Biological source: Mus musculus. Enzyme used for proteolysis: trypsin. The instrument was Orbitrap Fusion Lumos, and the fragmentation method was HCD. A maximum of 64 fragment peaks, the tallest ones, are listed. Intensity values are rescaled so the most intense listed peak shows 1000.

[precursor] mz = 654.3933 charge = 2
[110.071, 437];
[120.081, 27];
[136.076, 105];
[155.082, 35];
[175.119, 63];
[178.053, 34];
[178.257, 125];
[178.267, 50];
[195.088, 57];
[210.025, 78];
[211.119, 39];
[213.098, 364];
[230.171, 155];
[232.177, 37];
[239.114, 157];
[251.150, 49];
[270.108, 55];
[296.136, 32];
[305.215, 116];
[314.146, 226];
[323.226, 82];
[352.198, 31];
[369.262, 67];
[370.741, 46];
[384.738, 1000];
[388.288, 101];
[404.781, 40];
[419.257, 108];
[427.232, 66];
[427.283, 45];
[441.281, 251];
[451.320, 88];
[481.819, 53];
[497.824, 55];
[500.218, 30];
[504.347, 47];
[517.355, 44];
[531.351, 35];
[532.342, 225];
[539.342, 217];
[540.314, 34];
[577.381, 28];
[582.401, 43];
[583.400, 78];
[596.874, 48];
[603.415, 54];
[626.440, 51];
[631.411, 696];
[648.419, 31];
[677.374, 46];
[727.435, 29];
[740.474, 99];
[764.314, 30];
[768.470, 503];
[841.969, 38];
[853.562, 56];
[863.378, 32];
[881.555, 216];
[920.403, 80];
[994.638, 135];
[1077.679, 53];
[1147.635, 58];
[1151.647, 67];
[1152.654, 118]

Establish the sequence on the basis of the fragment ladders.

Neutral precursor mass: 1306.772 Da, from m/z 654.3933 at charge 2+.

y series, C-terminal end first, starting from the mass of water plus a proton (19.018):
y2 213.098: +194.080 = a gap that could be G + H
y3 314.146: +101.048 = T
y4 427.232: +113.086 = L/I
y5 540.314: +113.082 = L/I
y6 677.374: +137.060 = H
Between the last y ion and the whole peptide (MH+): 630.41 = an unassigned stretch

Starting from a proton (1.007), the b series reads from the N-terminus:
b1 419.257: +418.250 = N with the terminal +304.21
b2 532.342: +113.085 = L/I
b3 631.411: +99.069 = V
b4 768.470: +137.059 = H
b5 881.555: +113.085 = L/I
b6 994.638: +113.083 = L/I
Last b ion to whole peptide (MH+, less water): 295.13 = an unassigned stretch

From these steps alone: [TMTpro]-NLVHLLT[194.080]. Read L as L or I.

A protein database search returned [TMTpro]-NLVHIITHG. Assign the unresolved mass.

194.080: HG, 194.080 by calculation
Total: 1306.768 Da calculated, 1306.772 Da from the precursor.

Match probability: 0.99
Matched peaks:
mz,ion
110.071,immonium H
195.088,y2-H2O+
211.119,int(TH-CO)
213.098,y2+
239.114,int(TH)
251.150,int(HI)
296.136,y3-H2O+
305.215,intact tag
314.146,y3+
352.198,int(ITH)
384.738,b4++
419.257,b1+
427.232,y4+
441.281,b5++
497.824,b6++
504.347,a2+
532.342,b2+
539.342,b7-H2O++
540.314,y5+
603.415,a3+
631.411,b3+
677.374,y6+
740.474,a4+
768.470,b4+
853.562,a5+
881.555,b5+
994.638,b6+
1077.679,b7-H2O+